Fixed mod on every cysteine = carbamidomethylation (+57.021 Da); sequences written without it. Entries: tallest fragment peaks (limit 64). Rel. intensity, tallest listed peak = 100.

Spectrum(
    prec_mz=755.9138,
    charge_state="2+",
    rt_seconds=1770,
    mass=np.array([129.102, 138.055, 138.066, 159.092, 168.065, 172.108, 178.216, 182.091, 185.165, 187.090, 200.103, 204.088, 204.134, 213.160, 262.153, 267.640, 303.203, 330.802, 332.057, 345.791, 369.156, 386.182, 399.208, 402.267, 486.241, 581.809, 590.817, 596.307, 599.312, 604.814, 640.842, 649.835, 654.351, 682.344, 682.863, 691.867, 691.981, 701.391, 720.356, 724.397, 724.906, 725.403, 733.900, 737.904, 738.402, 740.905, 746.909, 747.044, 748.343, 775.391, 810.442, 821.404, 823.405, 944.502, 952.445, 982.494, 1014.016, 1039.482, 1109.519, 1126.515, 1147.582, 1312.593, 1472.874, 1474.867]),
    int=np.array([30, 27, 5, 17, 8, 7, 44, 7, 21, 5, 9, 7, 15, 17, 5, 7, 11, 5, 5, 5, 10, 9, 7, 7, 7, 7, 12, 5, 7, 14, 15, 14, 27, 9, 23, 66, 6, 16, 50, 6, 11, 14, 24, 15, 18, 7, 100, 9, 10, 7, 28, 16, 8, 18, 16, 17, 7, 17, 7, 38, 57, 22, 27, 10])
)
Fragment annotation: {"y2 +GK": 204.134, "y3 +V": 303.203, "y4 +V": 402.267, "y6 +E[Cation:Ca]L": 682.344, "y7 +K": 810.442, "y9 +GD": 982.494, "y11++ +SK": 599.312, "y12++ +T": 649.835, "b2 +LV": 213.160, "b7": 701.391, "b11++": 604.814, "b12++ +V": 654.351, "b13++ +G": 682.863, "y1-H2O": 129.102, "b11-NH3++": 596.307, "a2": 185.165, "precursor-H2O++": 746.909}
Top candidate: LVTSKGDKELVVGK with a calcium ion in place of two protons (+37.947 Da) (unlocalised)
Probability correct: 0.90
Neutral mass: 1509.813 Da

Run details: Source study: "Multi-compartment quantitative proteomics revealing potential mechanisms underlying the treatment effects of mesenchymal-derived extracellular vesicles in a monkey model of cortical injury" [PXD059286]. The sample derives from Macaca mulatta. The sample: material: depleted plasma; health: cortical injury of primary motor cortex; time: 14 days after injury (before second infusion). The digesting enzyme was trypsin. Run on Orbitrap Fusion Lumos, fragmented with HCD.